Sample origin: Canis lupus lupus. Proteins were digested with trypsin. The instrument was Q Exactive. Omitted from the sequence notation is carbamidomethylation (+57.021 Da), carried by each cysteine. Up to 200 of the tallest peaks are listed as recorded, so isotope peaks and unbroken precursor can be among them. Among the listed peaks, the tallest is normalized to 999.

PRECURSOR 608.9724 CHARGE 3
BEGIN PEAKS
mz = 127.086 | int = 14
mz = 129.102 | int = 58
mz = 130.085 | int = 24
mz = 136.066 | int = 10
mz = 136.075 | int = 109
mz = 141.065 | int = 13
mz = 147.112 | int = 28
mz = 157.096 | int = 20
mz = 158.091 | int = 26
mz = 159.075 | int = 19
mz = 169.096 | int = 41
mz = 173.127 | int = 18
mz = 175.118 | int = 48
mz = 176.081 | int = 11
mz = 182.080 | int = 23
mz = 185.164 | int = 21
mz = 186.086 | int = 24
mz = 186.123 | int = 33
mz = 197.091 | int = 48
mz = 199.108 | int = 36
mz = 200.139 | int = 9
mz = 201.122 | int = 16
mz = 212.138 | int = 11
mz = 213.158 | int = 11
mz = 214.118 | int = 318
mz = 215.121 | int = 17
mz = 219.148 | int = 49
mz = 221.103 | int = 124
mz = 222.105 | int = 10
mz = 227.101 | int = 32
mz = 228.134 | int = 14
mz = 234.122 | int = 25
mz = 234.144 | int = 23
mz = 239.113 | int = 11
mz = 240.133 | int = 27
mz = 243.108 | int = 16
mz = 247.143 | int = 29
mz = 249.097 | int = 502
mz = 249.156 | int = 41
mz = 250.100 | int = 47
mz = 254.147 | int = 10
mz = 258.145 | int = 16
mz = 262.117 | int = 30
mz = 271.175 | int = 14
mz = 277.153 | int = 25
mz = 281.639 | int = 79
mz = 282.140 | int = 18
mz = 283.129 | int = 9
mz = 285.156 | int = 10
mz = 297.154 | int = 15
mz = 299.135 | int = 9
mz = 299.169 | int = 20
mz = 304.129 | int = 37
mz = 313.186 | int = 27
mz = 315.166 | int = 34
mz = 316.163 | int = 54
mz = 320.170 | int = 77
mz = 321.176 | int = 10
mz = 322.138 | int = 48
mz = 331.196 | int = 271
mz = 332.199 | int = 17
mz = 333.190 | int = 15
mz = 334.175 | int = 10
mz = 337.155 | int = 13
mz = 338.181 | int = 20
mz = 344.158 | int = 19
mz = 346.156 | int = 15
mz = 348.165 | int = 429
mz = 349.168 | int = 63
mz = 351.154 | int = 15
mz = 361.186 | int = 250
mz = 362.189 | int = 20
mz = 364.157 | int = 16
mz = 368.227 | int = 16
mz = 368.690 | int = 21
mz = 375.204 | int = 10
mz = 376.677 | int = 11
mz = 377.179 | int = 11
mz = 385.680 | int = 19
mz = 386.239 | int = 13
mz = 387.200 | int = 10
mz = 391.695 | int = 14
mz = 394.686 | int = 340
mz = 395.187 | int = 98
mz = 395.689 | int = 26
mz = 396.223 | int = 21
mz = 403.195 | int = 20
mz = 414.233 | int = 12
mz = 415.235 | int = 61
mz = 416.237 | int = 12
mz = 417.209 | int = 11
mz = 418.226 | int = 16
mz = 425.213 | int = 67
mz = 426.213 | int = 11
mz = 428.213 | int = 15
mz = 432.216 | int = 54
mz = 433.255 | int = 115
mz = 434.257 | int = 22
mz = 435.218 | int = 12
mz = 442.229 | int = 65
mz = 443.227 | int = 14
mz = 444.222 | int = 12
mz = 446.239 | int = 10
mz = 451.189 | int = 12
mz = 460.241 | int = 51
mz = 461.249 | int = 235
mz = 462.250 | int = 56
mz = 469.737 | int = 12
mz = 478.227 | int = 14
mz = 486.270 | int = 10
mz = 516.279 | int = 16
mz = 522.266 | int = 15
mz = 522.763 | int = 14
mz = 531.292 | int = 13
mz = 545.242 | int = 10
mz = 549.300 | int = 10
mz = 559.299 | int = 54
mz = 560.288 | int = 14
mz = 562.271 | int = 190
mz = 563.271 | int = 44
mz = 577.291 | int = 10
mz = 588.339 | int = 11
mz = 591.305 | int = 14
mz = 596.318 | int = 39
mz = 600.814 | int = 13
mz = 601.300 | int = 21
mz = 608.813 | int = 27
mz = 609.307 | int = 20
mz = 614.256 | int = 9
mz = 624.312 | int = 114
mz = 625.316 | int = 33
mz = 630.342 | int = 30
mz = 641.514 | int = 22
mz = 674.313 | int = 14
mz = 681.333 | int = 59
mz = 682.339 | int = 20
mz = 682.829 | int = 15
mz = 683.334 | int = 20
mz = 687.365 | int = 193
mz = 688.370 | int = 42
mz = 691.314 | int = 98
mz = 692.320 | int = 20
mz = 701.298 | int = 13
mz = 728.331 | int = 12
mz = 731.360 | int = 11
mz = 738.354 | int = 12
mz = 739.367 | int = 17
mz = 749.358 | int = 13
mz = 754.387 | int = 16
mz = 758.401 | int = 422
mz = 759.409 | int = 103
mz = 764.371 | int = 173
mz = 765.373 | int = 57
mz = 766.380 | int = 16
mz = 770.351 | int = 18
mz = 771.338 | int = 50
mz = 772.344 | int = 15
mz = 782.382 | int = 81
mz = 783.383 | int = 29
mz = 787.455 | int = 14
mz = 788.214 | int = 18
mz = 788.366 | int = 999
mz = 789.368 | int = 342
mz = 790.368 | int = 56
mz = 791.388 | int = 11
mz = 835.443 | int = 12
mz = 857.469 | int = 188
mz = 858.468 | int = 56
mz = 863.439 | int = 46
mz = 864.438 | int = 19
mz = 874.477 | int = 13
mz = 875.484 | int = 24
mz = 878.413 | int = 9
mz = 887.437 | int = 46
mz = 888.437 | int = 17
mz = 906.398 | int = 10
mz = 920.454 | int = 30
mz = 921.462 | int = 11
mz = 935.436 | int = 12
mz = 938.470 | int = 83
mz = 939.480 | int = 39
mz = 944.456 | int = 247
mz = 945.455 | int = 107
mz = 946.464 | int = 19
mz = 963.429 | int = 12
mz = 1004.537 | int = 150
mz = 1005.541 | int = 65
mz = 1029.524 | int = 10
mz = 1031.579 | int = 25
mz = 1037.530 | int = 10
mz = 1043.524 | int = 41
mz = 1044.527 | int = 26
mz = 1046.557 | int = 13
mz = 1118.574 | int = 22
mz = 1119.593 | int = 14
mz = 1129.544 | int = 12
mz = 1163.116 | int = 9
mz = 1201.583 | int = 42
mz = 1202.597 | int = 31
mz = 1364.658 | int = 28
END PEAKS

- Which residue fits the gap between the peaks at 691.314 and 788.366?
  Gap 97.052: proline (P), residue mass 97.053.

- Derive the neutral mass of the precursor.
  The m/z less the proton mass (1.00728), all multiplied by 3, is 1823.895 Da.

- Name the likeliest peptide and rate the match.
  (-17.03)-QHVIYGTVGVPEHSYR
Reliability: almost certain

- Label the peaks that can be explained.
  129.102 int VG-CO, 136.075 immonium Y, 141.065 int GT-H2O, 157.096 int VG, 158.091 y1-NH3+, 159.075 int GT, 173.127 int TV-CO, 175.118 y1+, 185.164 int VI-CO, 199.108 int PE-CO, 201.122 int TV, 213.158 int VI, 221.103 a2+, 222.105 a2+ M+1, 227.101 int PE, 240.133 int GTV-H2O, 249.097 b2+, 249.156 int IY-CO, 250.100 b2+ M+1, 254.147 int GVP, 258.145 int GTV, 277.153 int IY, 281.639 y4++, 282.140 y4++ M+1, 304.129 int YGT-H2O, 315.166 int GTVG, 320.170 a3+, 321.176 a3+ M+1, 322.138 int YGT, 334.175 int IYG, 337.155 y5-H2O++, 338.181 y2+, 346.156 y5++, 348.165 b3+, 349.168 b3+ M+1, 364.157 int PEH, 385.680 y6-H2O++, 391.695 b7++, 394.686 y6++, 395.187 y6++ M+1, 395.689 y6++ M+2, 425.213 y3+, 426.213 y3+ M+1, 433.255 a4+, 434.257 a4+ M+1, 435.218 y7-H2O++, 444.222 y7++, 451.189 int PEHS, 461.249 b4+, 462.250 b4+ M+1, 469.737 b9++, 522.266 y9++, 522.763 y9++ M+1, 545.242 y4-NH3+, 562.271 y4+, 563.271 y4+ M+1, 596.318 a5+, 601.300 y11++, 614.256 int PEHSY, 624.312 b5+, 625.316 b5+ M+1, 674.313 y12-NH3++, 681.333 b6+, 682.339 b6+ M+1, 682.829 y12++, 683.334 y12++ M+1, 691.314 y5+, 692.320 y5+ M+1, 739.367 y13++, 754.387 a7+, 764.371 b7-H2O+, 765.373 b7-H2O+ M+1, 766.380 b7-H2O+ M+2, 770.351 y6-H2O+, 771.338 y6-NH3+, 772.344 y6-NH3+ M+1, 782.382 b7+, 783.383 b7+ M+1, 788.366 y6+, 789.368 y6+ M+1, 790.368 y6+ M+2, 863.439 b8-H2O+, 864.438 b8-H2O+ M+1, 887.437 y7+, 888.437 y7+ M+1, 920.454 b9-H2O+, 921.462 b9-H2O+ M+1, 938.470 b9+, 939.480 b9+ M+1, 944.456 y8+, 945.455 y8+ M+1, 946.464 y8+ M+2, 1037.530 b10+, 1043.524 y9+, 1044.527 y9+ M+1, 1201.583 y11+, 1202.597 y11+ M+1, 1364.658 y12+
Probably mixed in: VNFVAGAVEPSK, 2+, precursor 609.33. Ions: 147.112 y1+, 214.118 b2+, 234.144 y2+, 331.196 y3+, 361.186 b3+, 460.241 y4+, 531.292 b5+, 630.342 y6+, 687.365 y7+, 758.401 y8+, 857.469 y9+, 1004.537 y10+, 1118.574 y11+